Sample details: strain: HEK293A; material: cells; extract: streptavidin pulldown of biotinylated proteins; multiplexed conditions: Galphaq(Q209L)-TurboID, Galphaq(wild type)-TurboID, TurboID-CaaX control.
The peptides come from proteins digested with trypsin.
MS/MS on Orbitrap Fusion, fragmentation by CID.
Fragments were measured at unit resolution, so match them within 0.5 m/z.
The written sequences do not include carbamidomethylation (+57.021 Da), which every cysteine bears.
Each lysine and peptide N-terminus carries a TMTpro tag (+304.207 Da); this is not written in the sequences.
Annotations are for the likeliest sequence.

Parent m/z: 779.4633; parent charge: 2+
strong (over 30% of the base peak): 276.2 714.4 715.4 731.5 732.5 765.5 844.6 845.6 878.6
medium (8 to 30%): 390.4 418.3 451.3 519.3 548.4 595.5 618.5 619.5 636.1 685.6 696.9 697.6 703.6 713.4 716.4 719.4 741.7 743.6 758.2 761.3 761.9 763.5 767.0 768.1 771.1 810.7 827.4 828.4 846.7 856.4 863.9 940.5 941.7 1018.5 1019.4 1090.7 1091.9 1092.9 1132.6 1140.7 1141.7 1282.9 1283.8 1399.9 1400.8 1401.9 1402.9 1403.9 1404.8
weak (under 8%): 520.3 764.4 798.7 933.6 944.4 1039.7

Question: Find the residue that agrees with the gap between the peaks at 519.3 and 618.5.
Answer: The step is 99.2; valine (V) has residue mass 99.1 and matches it.

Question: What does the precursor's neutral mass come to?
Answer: It comes to 1556.912 Da, via (m/z − 1.00728) × 2.

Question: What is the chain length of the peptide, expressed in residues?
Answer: It has 11 residues.

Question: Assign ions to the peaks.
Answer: y2 276.2; y6 714.4; y7 827.4; y8 940.5; y9 1039.7; y10 1140.7; b1 418.3; b2 519.3; b3 618.5; b4 731.5; b5 844.6; b6 941.7; b9 1282.9; a1 390.4; a4 703.6; b3 M+1 619.5; y6 M+1 715.4; b4 M+1 732.5; b5 M+1 845.6

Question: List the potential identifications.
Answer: LTVLIPPEDTR
Assignment confidence: very strong
Also possible: none close

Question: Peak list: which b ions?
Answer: b1, b2, b3, b4, b5, b6 and b9.

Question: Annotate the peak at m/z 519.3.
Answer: Peak at m/z 519.3, assigned b2: the first 2 residues (LT), charge 1+.